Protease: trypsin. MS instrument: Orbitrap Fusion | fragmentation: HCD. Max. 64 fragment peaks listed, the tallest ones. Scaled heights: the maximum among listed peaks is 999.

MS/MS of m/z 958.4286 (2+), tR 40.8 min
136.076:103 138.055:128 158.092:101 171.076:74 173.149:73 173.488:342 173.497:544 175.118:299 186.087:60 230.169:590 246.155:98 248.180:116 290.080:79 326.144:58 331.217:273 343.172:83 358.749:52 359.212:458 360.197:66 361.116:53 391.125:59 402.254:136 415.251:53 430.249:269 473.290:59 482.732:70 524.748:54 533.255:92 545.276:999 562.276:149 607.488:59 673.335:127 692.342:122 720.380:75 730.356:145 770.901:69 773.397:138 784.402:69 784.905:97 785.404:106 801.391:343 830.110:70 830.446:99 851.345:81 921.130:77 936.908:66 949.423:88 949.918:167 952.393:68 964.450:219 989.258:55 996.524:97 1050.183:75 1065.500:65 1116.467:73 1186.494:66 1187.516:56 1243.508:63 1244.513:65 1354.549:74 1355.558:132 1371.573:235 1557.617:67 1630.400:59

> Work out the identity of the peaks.
175.118 = y1 +R; 246.155 = y2 +A; 360.197 = y3 +N; 562.276 = y5 +AM; 851.345 = y7 +C(cam)E; 952.393 = y8 +T; 1186.494 = y10 +AY; 1243.508 = y11 +G; 1371.573 = y12 +Q; 359.212 = b1 +(tmt)-E; 430.249 = b2 +A; 545.276 = b3 +D; 673.335 = b4 +Q; 730.356 = b5 +G; 801.391 = b6 +A; 964.450 = b7 +Y; 1065.500 = b8 +T; 158.092 = y1-NH3; 343.172 = y3-NH3; 1354.549 = y12-NH3; 331.217 = a1; 402.254 = a2; 773.397 = a6; 949.423 = p-H2O++; 949.918 = p-NH3++; 186.087 = internal-QG; 290.080 = internal-C(cam)E; 361.116 = internal-C(cam)EA; 391.125 = internal-TC(cam)E; 136.076 = imm. Y; 230.169 = whole tag; 1244.513 = y11 isotope

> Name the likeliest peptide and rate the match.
{"(tmt)-EADQGAYTC(cam)EAMNAR": "99%"}

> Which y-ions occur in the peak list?
y1, y2, y3, y5, y7, y8, y10, y11 and y12.

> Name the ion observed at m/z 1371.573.
The ion y12 accounts for m/z 1371.573: the last 12 residues (QGAYTCEAMNAR), charge 1+.

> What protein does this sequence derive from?
Basement membrane-specific heparan sulfate proteoglycan core protein (A0A481BCW8), residues 474 to 488; number of other genes with the same peptide: 14.